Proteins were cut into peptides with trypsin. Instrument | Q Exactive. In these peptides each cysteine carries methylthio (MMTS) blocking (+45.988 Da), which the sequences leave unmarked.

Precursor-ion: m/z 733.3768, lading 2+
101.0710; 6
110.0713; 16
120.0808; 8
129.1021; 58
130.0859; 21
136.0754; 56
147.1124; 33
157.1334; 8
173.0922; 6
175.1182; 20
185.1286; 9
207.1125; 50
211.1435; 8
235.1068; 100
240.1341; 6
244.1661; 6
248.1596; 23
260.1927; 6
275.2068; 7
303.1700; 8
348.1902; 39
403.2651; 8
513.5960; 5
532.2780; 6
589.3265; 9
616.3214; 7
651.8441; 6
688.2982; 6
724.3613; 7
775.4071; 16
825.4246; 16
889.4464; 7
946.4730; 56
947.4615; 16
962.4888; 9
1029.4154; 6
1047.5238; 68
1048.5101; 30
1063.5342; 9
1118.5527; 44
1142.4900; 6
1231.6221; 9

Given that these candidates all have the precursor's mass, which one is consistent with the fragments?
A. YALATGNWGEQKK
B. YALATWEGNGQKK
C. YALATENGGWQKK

A - YALATGNWGEQKK. Series b and y, matched ions: 14 for A, 11 for B and 11 for C.

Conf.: 0.99
Interpreted peaks:
- imm Q, 101.0710
- y1-H2O+, 129.1021
- y1-NH3+, 130.0859
- imm Y, 136.0754
- y1+, 147.1124
- internal AL-CO, 157.1334
- internal AT, 173.0922
- internal AL, 185.1286
- a2+, 207.1125
- b2+, 235.1068
- y2+, 275.2068
- b3+, 348.1902
- y3+, 403.2651
- y5+, 589.3265
- y11++, 616.3214
- y12++, 651.8441
- precursor-H2O++, 724.3613
- y6+, 775.4071
- y7+, 889.4464
- y8+, 946.4730
- y9+, 1047.5238
- y10+, 1118.5527
- y11+, 1231.6221